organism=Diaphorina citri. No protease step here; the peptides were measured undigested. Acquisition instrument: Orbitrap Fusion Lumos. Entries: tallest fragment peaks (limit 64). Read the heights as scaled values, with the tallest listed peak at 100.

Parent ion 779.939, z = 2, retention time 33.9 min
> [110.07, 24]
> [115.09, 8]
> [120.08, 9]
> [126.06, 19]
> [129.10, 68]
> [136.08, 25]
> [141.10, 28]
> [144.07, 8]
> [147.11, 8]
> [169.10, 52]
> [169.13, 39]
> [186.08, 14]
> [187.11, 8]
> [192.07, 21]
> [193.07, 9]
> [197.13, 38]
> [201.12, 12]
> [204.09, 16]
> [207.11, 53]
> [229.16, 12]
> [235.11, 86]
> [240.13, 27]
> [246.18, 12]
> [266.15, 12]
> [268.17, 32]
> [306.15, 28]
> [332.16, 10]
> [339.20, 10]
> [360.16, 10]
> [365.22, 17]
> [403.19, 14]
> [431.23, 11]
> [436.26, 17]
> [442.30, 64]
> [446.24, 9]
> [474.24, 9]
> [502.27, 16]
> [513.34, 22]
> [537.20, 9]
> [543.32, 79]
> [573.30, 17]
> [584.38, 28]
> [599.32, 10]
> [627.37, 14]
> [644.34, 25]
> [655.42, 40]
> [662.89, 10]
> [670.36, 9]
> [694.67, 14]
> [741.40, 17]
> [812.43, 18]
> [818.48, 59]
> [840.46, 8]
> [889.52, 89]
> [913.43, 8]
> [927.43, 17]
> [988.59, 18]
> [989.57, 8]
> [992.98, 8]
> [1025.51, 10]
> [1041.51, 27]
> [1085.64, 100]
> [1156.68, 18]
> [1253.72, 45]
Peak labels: 129.10: y1-18; 136.08: imm. Y; 141.10: int AP-28; 147.11: y1; 169.10: int AP; 169.13: int PV-28; 197.13: int PV; 207.11: a2; 229.16: y2-17; 235.11: b2; 240.13: int APA; 246.18: y2; 266.15: int PAP; 268.17: int APV; 306.15: b3; 332.16: int YAP; 339.20: int APVA; 365.22: int PAPV; 431.23: int PVAY; 436.26: int PAPVA; 442.30: y4; 446.24: a5; 474.24: b5; 502.27: int PVAYA; 513.34: y5; 543.32: y11^2; 573.30: int PVAYAA; 584.38: y6; 599.32: int PAPVAY; 627.37: y13^2; 655.42: y7; 662.89: y14^2; 670.36: b7; 741.40: b8; 818.48: y8; 889.52: y9; 988.59: y10; 1085.64: y11; 1156.68: y12; 1253.72: y13
Top hit: AYAPAPVAYAAAPVVK
Match probability: 0.99
Alternatives: -
Mods: none | Monoisotopic mass: 1557.8555 Da | Share of listed intensity explained: 80% | Protein match: Cuticle protein 7-like (LOC103519424, A0A1S3DIR9) | Residues the ladder does not order: A1-Y2, P13-V14